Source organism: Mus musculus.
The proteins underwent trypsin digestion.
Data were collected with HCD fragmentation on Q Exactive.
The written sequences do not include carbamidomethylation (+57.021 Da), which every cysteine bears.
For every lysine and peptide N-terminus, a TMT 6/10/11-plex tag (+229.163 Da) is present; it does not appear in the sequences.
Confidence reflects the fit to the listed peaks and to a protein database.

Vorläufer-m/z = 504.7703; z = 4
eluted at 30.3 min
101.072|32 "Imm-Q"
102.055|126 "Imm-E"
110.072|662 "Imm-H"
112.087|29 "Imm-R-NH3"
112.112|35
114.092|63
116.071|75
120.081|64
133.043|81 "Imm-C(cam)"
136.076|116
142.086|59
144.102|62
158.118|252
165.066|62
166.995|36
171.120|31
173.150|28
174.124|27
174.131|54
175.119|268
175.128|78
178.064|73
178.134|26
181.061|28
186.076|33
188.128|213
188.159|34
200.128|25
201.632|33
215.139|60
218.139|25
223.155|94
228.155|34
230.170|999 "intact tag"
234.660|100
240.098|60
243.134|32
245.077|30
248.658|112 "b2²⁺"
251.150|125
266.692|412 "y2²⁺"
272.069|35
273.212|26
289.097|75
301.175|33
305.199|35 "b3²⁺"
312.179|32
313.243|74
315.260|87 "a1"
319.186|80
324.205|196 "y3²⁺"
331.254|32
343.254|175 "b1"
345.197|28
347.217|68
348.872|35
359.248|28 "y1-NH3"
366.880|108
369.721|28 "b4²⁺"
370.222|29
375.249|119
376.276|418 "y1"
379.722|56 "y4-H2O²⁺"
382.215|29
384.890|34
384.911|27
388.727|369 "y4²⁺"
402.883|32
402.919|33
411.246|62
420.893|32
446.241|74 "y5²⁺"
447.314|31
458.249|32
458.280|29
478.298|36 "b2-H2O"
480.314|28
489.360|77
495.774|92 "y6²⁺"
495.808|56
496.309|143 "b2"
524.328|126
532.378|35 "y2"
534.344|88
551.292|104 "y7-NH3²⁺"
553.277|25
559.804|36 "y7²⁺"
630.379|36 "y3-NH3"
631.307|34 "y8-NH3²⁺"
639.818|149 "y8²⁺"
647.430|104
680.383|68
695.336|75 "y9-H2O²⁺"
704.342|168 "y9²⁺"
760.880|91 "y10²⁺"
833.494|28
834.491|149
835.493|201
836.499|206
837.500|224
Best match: IH[Oxidation]LECQVDEDRK, 0.75
Precursor neutral mass: 2015.052 Da